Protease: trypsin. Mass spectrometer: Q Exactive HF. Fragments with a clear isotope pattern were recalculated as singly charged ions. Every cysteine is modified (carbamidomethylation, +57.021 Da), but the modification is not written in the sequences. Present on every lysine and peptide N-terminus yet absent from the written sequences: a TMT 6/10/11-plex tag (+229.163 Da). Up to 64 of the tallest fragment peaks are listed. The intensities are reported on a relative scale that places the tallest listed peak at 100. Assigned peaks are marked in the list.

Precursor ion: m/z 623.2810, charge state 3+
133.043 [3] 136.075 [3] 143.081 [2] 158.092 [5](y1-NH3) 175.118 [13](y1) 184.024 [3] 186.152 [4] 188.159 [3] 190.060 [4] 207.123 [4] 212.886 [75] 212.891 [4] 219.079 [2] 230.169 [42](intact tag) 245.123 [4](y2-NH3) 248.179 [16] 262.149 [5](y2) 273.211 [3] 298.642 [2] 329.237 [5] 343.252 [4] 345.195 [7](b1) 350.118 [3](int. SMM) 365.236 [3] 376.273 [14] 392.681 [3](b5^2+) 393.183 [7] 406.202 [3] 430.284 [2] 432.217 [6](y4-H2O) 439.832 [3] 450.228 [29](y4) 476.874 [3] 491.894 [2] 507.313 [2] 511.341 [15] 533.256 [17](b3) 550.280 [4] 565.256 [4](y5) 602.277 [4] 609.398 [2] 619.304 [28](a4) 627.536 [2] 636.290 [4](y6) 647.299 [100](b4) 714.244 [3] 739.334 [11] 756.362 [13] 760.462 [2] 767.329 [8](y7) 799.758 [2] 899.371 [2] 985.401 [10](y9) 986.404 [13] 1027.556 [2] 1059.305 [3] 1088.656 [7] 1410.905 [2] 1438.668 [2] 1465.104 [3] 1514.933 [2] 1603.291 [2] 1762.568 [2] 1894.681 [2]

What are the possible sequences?
DMGNHVSMMADSTSR
Chance of being right: 99%

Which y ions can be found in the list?
y1, y2, y4, y5, y6, y7 and y9.

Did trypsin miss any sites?
No, none.

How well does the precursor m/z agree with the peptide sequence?
Calculated m/z: 623.2815; error: -0.7 ppm.

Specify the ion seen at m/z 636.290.
m/z 636.290 is assigned as y6, that is, the last 6 residues (ADSTSR), charge 1+.